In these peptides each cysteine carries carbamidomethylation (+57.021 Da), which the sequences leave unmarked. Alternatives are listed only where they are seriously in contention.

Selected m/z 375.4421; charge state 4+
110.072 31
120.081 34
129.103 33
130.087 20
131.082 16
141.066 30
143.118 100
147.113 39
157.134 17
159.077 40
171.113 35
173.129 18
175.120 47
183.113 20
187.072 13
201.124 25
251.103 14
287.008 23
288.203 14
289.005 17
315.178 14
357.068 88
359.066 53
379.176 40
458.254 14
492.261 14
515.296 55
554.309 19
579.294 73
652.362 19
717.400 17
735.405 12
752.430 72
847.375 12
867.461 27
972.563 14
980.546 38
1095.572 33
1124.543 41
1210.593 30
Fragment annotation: 147.113: y1+, 187.072: b2+, 129.103: y1-H2O+, 130.087: y1-NH3+, 201.124: y2-NH3+, 458.254: y5-NH3+, 159.077: a2+, 110.072: immonium H, 120.081: immonium F
First choice: ADM(+15.99)VAHVFHSVAAK
Assignment confidence: 60%

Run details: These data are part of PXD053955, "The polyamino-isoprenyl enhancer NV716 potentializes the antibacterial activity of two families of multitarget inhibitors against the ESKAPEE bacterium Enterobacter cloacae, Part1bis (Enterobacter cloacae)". The sample is from Enterobacter cloacae. Sample conditions: strain: ATCC 23355; material: cell lysate; extract: streptavidin enrichment of click-labelled proteins. The digesting enzyme was trypsin. Spectrometer: Q Exactive Plus. Peaks come from MaxQuant's processed lists, in which most multiply charged fragments are given as 1+.